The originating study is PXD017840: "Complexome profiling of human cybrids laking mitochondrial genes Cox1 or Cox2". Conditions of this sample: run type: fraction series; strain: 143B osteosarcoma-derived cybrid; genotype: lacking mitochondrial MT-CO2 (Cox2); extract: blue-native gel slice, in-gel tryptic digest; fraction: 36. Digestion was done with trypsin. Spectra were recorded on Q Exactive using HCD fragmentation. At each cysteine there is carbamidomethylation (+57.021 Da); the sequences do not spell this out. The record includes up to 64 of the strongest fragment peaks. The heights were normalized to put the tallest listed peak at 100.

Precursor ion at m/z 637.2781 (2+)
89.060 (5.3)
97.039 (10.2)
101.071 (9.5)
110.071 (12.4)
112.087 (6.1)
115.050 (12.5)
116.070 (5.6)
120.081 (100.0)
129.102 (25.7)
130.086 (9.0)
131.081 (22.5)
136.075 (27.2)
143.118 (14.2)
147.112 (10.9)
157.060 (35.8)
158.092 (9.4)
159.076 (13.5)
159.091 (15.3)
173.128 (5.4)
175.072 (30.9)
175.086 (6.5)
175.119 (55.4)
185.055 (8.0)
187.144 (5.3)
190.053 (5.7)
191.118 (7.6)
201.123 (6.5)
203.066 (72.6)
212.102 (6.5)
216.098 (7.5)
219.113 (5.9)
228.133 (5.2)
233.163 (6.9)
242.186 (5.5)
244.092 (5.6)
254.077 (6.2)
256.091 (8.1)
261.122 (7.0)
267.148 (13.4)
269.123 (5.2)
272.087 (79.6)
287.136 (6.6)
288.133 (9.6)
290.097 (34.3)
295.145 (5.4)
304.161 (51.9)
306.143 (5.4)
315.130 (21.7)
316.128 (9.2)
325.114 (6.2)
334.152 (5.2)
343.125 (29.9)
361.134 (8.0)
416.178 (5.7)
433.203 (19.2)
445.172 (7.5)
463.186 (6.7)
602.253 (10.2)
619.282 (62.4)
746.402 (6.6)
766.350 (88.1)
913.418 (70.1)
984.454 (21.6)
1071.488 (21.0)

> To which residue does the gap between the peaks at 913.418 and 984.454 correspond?
The gap is 71.036, which matches alanine (A), residue mass 71.037.

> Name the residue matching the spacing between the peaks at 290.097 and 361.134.
Subtraction gives 71.037, which matches the residue mass of alanine (A) (71.037).

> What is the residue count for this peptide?
Length: 10 residues.

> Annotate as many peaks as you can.
112.087 -> immonium R-NH3; 120.081 -> immonium F; 131.081 -> int. SA-CO; 158.092 -> y1-NH3; 159.076 -> int. SA; 159.091 -> immonium W; 175.072 -> a2; 175.119 -> y1; 185.055 -> b2-H2O; 191.118 -> int. AF-CO; 203.066 -> b2; 219.113 -> int. AF; 267.148 -> int. FF-CO; 272.087 -> b3-H2O; 287.136 -> y2-NH3; 288.133 -> int. WE-CO; 290.097 -> b3; 295.145 -> int. FF; 304.161 -> y2; 306.143 -> int. SAF; 316.128 -> int. WE; 334.152 -> int. FW; 343.125 -> b4-H2O; 361.134 -> b4; 416.178 -> y3-NH3; 433.203 -> y3; 445.172 -> int. WEE; 602.253 -> y4-NH3; 619.282 -> y4; 766.350 -> y5; 913.418 -> y6; 984.454 -> y7; 1071.488 -> y8

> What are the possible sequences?
SDSAFFWEER
Estimated probability: 0.99

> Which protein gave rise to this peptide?
Rho-associated protein kinase 1 (ROCK1, Q13464), residues 116 to 125; the same sequence is also encoded elsewhere (other genes: 1).

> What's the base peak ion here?
You are looking at immonium F at m/z 120.081, which corresponds to the immonium ion of phenylalanine.